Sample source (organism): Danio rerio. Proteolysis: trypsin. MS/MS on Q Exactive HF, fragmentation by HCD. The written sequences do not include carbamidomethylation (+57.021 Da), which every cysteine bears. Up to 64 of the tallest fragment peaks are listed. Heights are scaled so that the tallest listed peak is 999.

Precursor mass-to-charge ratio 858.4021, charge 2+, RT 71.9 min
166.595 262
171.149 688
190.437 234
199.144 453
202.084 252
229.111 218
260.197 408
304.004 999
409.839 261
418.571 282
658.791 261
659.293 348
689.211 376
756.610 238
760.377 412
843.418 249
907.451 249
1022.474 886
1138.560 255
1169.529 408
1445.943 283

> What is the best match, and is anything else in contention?
VVSNFM(ox)DFDDNGVLK
Confidence: confident, 99%

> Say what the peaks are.
260.197: y2
760.377: y7
907.451: y8
1022.474: y9
1169.529: y10
658.791: y11 2+
199.144: b2
171.149: a2
659.293: y11 2+ isotope

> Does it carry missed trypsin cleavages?
Missed cleavages: none.

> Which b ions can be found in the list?
b2.

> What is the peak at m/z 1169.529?
The ion y10 gives the peak at m/z 1169.529; it corresponds to the last 10 residues (MDFDDNGVLK), charge 1+.

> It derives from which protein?
Cytosolic 5'-nucleotidase 3 (nt5c3, Q7SYN4), residues 176 to 190 (shared; other genes: 1).